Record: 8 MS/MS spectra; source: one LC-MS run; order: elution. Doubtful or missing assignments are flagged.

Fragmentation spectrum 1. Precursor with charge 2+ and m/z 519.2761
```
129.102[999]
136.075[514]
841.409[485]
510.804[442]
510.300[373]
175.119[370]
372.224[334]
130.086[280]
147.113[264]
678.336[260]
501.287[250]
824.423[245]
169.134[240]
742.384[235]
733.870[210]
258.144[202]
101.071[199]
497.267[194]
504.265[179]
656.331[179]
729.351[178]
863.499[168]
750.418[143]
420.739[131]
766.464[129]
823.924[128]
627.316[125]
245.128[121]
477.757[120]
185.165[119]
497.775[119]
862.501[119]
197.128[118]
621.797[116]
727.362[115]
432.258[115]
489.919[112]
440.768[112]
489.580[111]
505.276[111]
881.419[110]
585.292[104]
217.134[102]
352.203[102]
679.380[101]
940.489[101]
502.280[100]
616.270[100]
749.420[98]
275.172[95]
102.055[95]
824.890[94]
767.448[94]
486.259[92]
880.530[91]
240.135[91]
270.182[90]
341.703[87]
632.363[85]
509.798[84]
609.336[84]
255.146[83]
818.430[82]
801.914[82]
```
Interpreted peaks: a2 = 169.134, y1 = 175.119, b2 = 197.128, y5 = 585.292, y6 = 656.331, y7 = 727.362, y8 = 841.409
Candidates, best first:
1) PVNAAMAAHR | fairly high, 90%
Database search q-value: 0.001

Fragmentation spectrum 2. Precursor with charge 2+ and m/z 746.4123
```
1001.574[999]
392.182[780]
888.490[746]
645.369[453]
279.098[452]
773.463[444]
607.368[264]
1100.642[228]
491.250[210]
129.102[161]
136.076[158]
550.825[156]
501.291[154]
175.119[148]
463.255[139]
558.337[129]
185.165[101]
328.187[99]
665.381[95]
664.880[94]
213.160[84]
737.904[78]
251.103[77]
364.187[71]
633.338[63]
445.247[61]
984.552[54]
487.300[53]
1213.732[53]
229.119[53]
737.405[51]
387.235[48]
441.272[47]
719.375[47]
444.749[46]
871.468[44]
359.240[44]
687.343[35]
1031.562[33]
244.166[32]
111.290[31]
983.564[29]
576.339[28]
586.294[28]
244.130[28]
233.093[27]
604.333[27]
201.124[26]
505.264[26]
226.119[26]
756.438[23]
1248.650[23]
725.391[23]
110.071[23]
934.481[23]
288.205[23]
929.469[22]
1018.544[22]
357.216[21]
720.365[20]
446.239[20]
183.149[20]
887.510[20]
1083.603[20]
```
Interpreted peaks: imm(Y) = 136.076, y1 = 175.119, int(LV-CO) = 185.165, int(DL-CO) = 201.124, int(LV) = 213.160, int(DL) = 229.119, int(DK) = 244.130, a2 = 251.103, b2 = 279.098, y2 = 288.205, int(DLV) = 328.187, int(LDK) = 357.216, y3 = 359.240, a3 = 364.187, y7^2 = 387.235, b3 = 392.182, int(DLVL) = 441.272, y8^2 = 444.749, a4 = 463.255, y4 = 487.300, b4 = 491.250, y9^2 = 501.291, y10^2 = 550.825, y5 = 558.337, a5 = 576.339, b5 = 604.333, y11^2 = 607.368, y6 = 645.369, y12^2 = 664.880, y12^2 iso1 = 665.381, precursor-H2O^2 = 737.405, precursor-NH3^2 = 737.904, y7-NH3 = 756.438, y7 = 773.463, y8-NH3 = 871.468, y8 = 888.490, b8 = 934.481, y9-H2O = 983.564, y9-NH3 = 984.552, y9 = 1001.574, y10 = 1100.642, y11 = 1213.732
Candidates, best first:
1) YDLVLDKSAQALR | high, 99%
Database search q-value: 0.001

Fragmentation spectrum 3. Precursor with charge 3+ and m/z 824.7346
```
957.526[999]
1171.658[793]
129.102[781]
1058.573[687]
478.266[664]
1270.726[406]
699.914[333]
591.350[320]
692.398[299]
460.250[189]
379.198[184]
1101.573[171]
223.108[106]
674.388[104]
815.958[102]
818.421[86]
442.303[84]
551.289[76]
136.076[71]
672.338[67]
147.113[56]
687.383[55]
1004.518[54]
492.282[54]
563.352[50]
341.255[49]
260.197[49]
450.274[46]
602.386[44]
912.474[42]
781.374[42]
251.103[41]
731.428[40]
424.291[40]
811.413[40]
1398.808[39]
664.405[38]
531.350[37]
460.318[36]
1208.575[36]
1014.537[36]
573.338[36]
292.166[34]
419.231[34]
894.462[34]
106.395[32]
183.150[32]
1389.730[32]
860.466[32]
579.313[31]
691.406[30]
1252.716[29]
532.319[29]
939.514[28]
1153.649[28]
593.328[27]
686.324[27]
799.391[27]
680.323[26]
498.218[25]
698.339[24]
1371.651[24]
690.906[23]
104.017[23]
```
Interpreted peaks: imm(Y) = 136.076, y4 = 460.250, y10^2 = 551.289, y5 = 573.338, b11^2 = 686.324, y6 = 687.383, y7 = 818.421, y9 = 1004.518, y10 = 1101.573, b10 = 1208.575, b11 = 1371.651
Candidates, best first:
1) C(pam)SETVKFVENYPSVMNISPTR | very low, 30%

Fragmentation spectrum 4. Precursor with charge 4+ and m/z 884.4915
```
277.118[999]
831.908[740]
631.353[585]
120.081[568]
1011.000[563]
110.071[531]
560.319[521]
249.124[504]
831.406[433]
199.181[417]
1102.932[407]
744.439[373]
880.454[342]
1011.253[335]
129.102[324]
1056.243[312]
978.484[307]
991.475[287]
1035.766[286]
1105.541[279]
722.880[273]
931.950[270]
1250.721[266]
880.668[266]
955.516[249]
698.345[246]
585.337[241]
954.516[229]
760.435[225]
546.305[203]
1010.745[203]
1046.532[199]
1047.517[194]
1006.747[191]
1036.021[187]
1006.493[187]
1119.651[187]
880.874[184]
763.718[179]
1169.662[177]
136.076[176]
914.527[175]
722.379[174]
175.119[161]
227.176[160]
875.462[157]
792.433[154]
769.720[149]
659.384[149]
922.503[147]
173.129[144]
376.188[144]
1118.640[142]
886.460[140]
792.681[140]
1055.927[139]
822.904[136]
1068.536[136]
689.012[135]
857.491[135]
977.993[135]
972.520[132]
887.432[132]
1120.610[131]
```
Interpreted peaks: no assignments
Candidates, best first: no confident match

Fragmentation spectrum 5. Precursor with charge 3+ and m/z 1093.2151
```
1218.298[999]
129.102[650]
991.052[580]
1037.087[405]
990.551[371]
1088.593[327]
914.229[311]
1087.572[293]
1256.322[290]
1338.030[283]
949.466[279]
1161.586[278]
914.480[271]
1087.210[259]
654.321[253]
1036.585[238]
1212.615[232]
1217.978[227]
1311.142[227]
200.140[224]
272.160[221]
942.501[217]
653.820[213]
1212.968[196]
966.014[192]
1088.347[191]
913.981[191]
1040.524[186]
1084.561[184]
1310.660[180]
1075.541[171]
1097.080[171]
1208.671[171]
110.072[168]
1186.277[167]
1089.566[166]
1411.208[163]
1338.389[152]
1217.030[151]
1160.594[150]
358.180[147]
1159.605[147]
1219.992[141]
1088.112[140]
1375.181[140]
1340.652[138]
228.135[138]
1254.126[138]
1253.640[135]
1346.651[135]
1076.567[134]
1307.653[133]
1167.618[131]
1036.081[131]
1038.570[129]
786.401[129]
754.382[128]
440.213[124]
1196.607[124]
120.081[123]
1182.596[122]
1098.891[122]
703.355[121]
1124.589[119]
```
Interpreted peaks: b3 = 272.160, b5-NH3 = 440.213, precursor-NH3^3 = 1087.210, y20-H2O^2 = 1087.572, y22^2 = 1196.607, y23^2 = 1253.640, y24^2 = 1310.660, y25^2 = 1375.181
Candidates, best first:
1) SALANAENNAELSVDTLVVKSVM(ox)VDEGPTMR with an M+1 precursor | low, 40%
2) SALANAENNAELSVDTLVVKSVMVDEGPTM(ox)R with an M+1 precursor | very low, 20%
Localization is not certain.

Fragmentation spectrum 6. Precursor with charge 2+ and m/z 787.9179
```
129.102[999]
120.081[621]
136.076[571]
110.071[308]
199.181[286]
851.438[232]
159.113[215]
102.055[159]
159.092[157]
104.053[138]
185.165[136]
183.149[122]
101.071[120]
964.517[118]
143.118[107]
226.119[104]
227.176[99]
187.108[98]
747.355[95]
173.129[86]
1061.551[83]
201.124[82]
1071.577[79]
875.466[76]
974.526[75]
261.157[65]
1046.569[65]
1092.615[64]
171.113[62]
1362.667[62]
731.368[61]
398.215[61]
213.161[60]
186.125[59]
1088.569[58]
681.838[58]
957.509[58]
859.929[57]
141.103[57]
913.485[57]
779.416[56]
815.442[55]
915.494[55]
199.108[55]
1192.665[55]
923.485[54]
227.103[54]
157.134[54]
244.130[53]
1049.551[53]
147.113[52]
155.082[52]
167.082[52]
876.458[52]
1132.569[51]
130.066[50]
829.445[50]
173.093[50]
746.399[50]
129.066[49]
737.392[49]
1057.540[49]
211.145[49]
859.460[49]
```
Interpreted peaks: imm(E) = 102.055, imm(M) = 104.053, imm(W) = 159.092, a2 = 185.165, b2 = 213.161, y11^2 = 681.838, y12^2 = 731.368, y6 = 747.355, y7 = 875.466, y8 = 1061.551, y9 = 1132.569, y11 = 1362.667
Candidates, best first:
1) IVETAWKWMTGPR | medium, 70%

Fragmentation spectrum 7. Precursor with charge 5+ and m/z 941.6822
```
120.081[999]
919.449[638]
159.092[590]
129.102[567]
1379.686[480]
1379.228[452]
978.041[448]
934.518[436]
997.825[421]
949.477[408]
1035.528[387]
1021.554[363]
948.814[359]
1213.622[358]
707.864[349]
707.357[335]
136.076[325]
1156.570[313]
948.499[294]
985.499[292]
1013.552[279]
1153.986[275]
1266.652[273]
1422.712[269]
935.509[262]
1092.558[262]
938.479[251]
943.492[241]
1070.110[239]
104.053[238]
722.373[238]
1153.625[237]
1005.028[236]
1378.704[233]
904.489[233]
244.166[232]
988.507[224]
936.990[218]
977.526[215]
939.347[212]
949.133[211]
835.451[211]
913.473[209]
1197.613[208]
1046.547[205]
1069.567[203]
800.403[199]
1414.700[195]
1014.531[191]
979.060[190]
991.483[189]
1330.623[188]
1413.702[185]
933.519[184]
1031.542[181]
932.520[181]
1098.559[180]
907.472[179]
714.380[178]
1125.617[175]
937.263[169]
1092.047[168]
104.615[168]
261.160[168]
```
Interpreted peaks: imm(M) = 104.053, imm(F) = 120.081, y1-H2O = 129.102, imm(W) = 159.092, y2 = 244.166, b7 = 722.373, b8 = 835.451, y23^3 = 919.449, b9 = 934.518, b10 = 1021.554, y18^2 = 1092.047, y18^2 iso1 = 1092.558, y19^2 = 1156.570, b12 = 1266.652, y23^2 = 1378.704, b13 = 1413.702, b13 iso1 = 1414.700, y12-H2O = 1422.712
Candidates, best first:
1) LPVDPAELVSMNFWLFSPSFIELTEDHFIDFLKEHGQEPK with an M+2 precursor | fairly high, 85%
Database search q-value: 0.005

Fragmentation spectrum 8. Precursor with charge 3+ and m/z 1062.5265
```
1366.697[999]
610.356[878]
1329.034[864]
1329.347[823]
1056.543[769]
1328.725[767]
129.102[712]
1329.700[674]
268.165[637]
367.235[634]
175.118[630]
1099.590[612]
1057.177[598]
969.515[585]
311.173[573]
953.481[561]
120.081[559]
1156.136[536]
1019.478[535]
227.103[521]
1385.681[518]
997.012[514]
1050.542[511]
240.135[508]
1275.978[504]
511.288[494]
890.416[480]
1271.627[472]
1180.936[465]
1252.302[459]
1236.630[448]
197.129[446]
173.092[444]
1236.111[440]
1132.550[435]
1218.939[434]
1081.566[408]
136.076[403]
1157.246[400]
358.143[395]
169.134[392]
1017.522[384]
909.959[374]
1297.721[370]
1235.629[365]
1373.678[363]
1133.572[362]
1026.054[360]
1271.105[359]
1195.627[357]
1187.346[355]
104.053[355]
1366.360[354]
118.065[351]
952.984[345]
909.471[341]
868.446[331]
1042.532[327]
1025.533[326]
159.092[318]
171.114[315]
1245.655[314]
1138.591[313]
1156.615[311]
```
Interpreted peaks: imm(M) = 104.053, imm(F) = 120.081, y1 = 175.118, y8 = 890.416, y9 = 1019.478, y10 = 1132.550, y11 = 1245.655, y23^2 = 1271.105, y13 = 1373.678
Candidates, best first:
1) ESTVDLAFTIMRDFADGALLEESAIDAER | medium, 65%

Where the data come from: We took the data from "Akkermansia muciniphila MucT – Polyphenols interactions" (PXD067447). The sample was obtained from Akkermansia muciniphila ATCC BAA-835. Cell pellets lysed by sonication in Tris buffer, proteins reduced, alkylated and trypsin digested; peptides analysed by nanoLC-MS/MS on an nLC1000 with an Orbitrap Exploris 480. Recorded for this sample: strain: MucT (ATCC BAA-835); material: cells; medium: basal medium; treatment: vehicle control; time: 21 h. Digestion of the proteins employed trypsin. Instrument and fragmentation method: Orbitrap Exploris 480, HCD.